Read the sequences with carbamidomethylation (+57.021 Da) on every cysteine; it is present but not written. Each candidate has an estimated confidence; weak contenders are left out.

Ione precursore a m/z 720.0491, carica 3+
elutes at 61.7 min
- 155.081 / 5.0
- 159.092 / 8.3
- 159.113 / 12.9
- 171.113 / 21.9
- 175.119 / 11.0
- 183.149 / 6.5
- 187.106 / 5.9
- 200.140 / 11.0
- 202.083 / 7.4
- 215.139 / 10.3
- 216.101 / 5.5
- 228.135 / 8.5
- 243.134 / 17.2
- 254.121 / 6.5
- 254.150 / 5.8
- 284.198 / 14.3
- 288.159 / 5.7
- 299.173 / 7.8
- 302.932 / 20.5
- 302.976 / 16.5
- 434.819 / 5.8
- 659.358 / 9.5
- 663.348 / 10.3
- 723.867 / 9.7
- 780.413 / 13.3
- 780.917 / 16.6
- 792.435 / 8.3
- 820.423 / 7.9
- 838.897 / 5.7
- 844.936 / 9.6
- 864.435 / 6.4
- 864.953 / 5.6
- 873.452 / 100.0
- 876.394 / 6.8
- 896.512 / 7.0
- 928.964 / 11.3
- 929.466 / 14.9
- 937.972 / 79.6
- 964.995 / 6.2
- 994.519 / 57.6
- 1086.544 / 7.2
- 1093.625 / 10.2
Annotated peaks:
175.119 → y(1)
659.358 → y(12)(2+)
723.867 → y(13)(2+)
780.413 → y(14)(2+)
844.936 → y(15)(2+)
873.452 → y(16)(2+)
937.972 → y(17)(2+)
994.519 → y(18)(2+)
663.348 → y(18)(3+)
171.113 → b(2)
284.198 → b(3)
820.423 → b(16)(2+)
864.435 → y(16)-H2O(2+)
864.953 → y(16)-NH3(2+)
928.964 → y(17)-H2O(2+)
929.466 → y(17)-NH3(2+)
215.139 → LE-CO internal
243.134 → LE internal
159.092 → imm W
780.917 → y(14)(2+)+i
Interpretation: GILEGELEGIRGAGTWKSER
Confidence: fairly high, 90%
Calculated mass: 2157.1178 Da | Precursor mass error: +3.5 ppm | Intensity explained: 70% | Bonds covered: 9 of 19 | Source protein: 2-amino-3-ketobutyrate coenzyme A ligase, mitochondrial (GCAT, O75600) | Position in protein: 29-48 | Taxon: Homo sapiens | Observed mass: 2157.125 Da

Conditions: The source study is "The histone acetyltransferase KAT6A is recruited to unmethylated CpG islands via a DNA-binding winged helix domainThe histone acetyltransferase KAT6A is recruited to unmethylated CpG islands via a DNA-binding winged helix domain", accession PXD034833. Species: Homo sapiens. Affinity purification–mass spectrometry to identify interaction partners of the histone acetyltransferase KAT6A. FLAG-HA-tagged wild-type KAT6A, a winged helix WH1 KQ-AA DNA-binding mutant and a FLAG-HA-GFP control were stably expressed in HEK293 cells and immunoprecipitated, in biological triplicates. Sample conditions: strain: HEK293; material: cells; extract: FLAG immunoprecipitation. Enzyme used for proteolysis: trypsin. Run on Q Exactive HF, fragmented with HCD.